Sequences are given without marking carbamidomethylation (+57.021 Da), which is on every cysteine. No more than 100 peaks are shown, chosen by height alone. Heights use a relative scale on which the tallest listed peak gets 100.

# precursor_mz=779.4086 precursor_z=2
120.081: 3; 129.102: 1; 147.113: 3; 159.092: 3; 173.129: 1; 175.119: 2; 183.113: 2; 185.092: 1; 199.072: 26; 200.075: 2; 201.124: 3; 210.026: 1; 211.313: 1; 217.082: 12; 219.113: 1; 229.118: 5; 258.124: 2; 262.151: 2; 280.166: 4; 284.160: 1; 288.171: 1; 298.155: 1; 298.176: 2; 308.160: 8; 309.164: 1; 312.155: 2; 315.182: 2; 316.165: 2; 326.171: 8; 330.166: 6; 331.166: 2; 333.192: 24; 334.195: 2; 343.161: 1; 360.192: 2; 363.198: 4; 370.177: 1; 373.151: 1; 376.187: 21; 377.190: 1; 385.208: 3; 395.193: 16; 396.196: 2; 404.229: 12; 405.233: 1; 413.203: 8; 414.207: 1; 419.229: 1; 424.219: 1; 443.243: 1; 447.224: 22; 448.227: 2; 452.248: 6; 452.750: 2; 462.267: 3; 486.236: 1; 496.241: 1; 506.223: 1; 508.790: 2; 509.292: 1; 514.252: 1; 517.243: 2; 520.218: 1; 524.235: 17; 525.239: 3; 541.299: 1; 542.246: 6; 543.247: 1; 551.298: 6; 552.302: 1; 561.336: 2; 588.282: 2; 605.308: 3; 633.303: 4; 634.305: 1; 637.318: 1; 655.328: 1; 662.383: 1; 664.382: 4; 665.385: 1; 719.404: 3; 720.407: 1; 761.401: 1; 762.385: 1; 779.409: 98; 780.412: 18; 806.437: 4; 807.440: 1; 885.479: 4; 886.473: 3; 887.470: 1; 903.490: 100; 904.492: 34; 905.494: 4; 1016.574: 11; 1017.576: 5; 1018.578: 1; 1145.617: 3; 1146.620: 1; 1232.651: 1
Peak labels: [(173.129, "internal LS-CO"), (175.119, "y1"), (183.113, "internal LS-H2O"), (185.092, "a2"), (199.072, "internal SE-H2O"), (200.075, "internal SE-H2O isotope"), (201.124, "internal LS"), (217.082, "internal SE"), (262.151, "y2"), (298.176, "a3"), (308.160, "b3-H2O"), (309.164, "b3-H2O isotope"), (312.155, "internal LSE-H2O"), (326.171, "b3"), (330.166, "internal LSE"), (331.166, "internal LSE isotope"), (343.161, "internal PSGT"), (363.198, "y3"), (385.208, "a4"), (395.193, "b4-H2O"), (396.196, "b4-H2O isotope"), (413.203, "b4"), (414.207, "b4 isotope"), (443.243, "y9-H2O++"), (452.248, "y9++"), (452.750, "y9++ isotope"), (462.267, "y4"), (508.790, "y10++"), (509.292, "y10++ isotope"), (514.252, "a5"), (524.235, "b5-H2O"), (525.239, "b5-H2O isotope"), (541.299, "internal PSGTVV"), (542.246, "b5"), (543.247, "b5 isotope"), (561.336, "y5"), (637.318, "b6-H2O"), (655.328, "b6"), (662.383, "y6"), (719.404, "y7"), (720.407, "y7 isotope"), (779.409, "parent++"), (806.437, "y8"), (807.440, "y8 isotope"), (885.479, "y9-H2O"), (903.490, "y9"), (904.492, "y9 isotope"), (905.494, "y9 2nd isotope"), (1016.574, "y10"), (1017.576, "y10 isotope"), (1018.578, "y10 2nd isotope"), (1145.617, "y11"), (1146.620, "y11 isotope"), (1232.651, "y12")]
First choice: [-17.0265]-QTLSELPSGTVVTSR
Assignment confidence: secure
Calculated mass: 1556.8046 Da; Mass error: -1.3 ppm; Matched intensity: 72%; Backbone bonds with an ion: 12 of 14; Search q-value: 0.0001; Protein: Sll1961 protein (sll1961, P73804); Observed mass: 1556.803 Da; Stretches of unproven order: Q1-L3

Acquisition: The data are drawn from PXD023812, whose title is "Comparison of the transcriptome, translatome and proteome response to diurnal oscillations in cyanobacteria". Species: Synechocystis sp. PCC 6803 substr. GT-I. Experimental condition: strain: PCC 6803 substrain GT-I; material: cells; medium: BG-11; setting: turbidostat photobioreactor, artificial day-night light regime, 7% CO2. enzyme=trypsin. Acquisition details: instrument Q Exactive HF, fragmentation HCD.